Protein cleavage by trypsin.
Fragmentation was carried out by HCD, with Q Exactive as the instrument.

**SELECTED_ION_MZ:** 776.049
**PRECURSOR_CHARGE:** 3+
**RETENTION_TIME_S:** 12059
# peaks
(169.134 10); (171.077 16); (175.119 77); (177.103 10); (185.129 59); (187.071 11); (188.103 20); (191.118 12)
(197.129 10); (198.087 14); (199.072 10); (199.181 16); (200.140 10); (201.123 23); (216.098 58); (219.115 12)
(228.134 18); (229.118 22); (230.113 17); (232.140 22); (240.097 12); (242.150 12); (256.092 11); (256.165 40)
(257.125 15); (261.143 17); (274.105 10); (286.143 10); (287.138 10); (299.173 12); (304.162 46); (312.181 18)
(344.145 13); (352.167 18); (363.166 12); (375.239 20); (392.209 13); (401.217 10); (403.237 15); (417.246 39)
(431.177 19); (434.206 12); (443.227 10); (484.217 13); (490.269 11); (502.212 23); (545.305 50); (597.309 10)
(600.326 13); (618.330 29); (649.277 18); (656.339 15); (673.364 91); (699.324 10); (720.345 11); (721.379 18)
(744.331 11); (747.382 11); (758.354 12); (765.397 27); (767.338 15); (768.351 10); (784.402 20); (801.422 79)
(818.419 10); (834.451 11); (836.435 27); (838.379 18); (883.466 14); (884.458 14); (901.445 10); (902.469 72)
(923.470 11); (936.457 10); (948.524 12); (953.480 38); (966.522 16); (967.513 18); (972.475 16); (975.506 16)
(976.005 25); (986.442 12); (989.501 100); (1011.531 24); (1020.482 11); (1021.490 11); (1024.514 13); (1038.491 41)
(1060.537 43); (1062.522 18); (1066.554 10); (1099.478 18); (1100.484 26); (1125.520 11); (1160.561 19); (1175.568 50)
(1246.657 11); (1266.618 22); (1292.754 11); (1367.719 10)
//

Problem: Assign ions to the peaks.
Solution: y1 at 175.12, y2 at 304.16, y3 at 417.25, y4 at 545.31, y5 at 673.36, y6 at 801.42, y6(2+) at 401.22, y7 at 902.47, y8 at 989.50, y9 at 1060.54, y10 at 1175.57, b2 at 185.13, b3 at 256.17, b4 at 403.24, b5 at 490.27, b6 at 618.33, b7 at 765.40, b8 at 836.44, b9 at 923.47, b10 at 1038.49, b12 at 1266.62, y2-NH3 at 287.14, y5-NH3 at 656.34, y6-NH3 at 784.40, y6-H2O(2+) at 392.21, y7-H2O at 884.46, y7-NH3(2+) at 443.23, y8-NH3 at 972.48, b7-H2O at 747.38, b8-H2O at 818.42, b10-H2O at 1020.48, a4 at 375.24, internal-DA at 187.07, internal-SQ-CO at 188.10, internal-AF-CO at 191.12, internal-SQ-H2O at 198.09, internal-DL-CO at 201.12, internal-SQ at 216.10, internal-AF at 219.12, internal-DL at 229.12, internal-TQ at 230.11, internal-QL at 242.15, internal-ASD-H2O at 256.09, internal-QQ at 257.13, internal-ASD at 274.11, internal-DLD at 344.15, internal-FSQ at 363.17, internal-SDLD at 431.18, internal-AFSQ at 434.21, b10-H2O isotope at 1021.49

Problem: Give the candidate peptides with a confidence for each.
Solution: {"LAAFSQFASDLDASTQQQLER": 0.99}

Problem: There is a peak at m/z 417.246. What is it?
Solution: The ion y3 gives the peak at m/z 417.246; it corresponds to the last 3 residues (LER), charge 1+.

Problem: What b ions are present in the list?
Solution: b2, b3, b4, b5, b6, b7, b8, b9, b10 and b12.

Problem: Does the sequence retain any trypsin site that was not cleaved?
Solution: No site was missed.

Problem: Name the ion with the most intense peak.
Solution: The ion observed at m/z 989.501 is y8. It represents the last 8 residues (STQQQLER), charge 1+.